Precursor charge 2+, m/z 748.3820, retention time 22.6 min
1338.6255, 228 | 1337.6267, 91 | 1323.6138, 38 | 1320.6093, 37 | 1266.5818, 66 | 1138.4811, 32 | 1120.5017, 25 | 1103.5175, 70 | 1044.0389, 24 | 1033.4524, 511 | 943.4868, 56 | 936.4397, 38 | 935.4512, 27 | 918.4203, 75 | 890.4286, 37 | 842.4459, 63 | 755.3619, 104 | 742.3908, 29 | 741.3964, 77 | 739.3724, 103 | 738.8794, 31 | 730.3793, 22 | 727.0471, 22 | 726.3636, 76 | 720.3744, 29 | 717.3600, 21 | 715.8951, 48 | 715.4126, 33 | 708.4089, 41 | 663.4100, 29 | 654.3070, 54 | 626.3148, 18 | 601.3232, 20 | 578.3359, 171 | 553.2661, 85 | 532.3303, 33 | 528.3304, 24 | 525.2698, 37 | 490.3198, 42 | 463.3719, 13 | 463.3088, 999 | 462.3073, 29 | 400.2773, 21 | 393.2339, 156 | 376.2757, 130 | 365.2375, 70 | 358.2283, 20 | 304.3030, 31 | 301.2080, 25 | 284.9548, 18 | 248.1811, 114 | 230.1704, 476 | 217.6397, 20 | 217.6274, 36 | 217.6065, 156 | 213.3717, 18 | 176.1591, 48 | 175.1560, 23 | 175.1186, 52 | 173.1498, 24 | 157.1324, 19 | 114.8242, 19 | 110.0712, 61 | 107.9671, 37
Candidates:
1. (+229.16)-YC(+57.02)TTYN(+0.98)SK(+229.16) - high
Modifications: a TMT 6/10/11-plex tag on the N-terminus, carbamidomethylation on C2, deamidation on N6 and a TMT 6/10/11-plex tag on K8; Elemental formula: C60[13C]8H104N12[15N]2O21S; Theoretical neutral mass: 1494.7430 Da; Precursor error: +4.3 ppm; Explained intensity: 64%; Taxon: Rattus norvegicus; Precursor neutral mass: 1494.749 Da
Peak labels: intact tag (230.17) | a1 (365.24) | y1 (376.28) | b1 (393.23) | y2 (463.31) | a2 (525.27) | b2 (553.27) | y3 (578.34) | a3 (626.31) | b3 (654.31) | precursor-H2O(2+) (739.37) | y4 (741.40) | b4 (755.36) | y5 (842.45) | a5 (890.43) | b5 (918.42) | y6 (943.49) | b6 (1033.45) | y7 (1103.52) | b7 (1120.50)

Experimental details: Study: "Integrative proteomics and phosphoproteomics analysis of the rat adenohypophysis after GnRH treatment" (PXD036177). Species sampled: Rattus norvegicus. Sample details: material: adenohypophysis; multiplexed conditions: negative control and GnRH (gonadorelin) treated. Proteolysis was carried out with trypsin. Data were collected with HCD fragmentation on Q Exactive HF.